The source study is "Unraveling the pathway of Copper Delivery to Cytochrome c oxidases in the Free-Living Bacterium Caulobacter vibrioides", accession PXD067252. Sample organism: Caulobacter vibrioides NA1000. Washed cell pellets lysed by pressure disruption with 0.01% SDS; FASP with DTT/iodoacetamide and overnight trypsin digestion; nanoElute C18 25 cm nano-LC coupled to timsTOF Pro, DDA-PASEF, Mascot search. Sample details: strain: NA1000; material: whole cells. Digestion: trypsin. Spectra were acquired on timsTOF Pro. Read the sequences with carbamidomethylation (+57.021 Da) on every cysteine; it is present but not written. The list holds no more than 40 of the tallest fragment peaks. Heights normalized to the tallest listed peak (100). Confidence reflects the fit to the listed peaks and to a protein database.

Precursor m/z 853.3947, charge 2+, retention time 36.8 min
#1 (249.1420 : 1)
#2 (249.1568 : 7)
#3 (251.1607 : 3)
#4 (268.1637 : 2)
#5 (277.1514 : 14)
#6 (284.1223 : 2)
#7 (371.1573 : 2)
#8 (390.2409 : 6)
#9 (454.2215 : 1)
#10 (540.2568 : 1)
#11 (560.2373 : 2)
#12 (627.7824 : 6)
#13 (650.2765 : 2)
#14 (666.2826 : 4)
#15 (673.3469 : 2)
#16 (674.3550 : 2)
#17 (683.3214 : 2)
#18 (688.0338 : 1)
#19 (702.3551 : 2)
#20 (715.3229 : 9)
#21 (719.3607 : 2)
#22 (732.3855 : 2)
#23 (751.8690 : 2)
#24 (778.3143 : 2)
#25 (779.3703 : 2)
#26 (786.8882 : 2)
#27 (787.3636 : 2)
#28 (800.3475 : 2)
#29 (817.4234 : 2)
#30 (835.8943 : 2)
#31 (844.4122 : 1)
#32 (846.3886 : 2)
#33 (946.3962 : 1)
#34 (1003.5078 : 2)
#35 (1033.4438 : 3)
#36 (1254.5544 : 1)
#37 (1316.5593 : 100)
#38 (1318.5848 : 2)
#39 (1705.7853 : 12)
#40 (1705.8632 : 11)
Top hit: YLLPGESYQDM(+15.99)FAR
Match confidence: 90%
Lower-ranked matches: none
PTMs: oxidation on M11; Error: -4.0 ppm; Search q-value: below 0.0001; Protein's organism: Caulobacter vibrioides; Measured neutral mass: 1704.775 Da; Order not shown by the fragments: Y1-L2, P4-E6, Y8-D10, M11-R14
Annotation:
a2 249.16
internal LPG 268.16
b2 277.15
internal PGE 284.12
internal PGES 371.16
b3 390.24
y4 540.26
y11-17^2+ 650.28
b6 673.35
y12-64^2+ 683.32
y12^2+ 715.32
y7 946.40
y8 1033.44
y11 1316.56
p 1705.79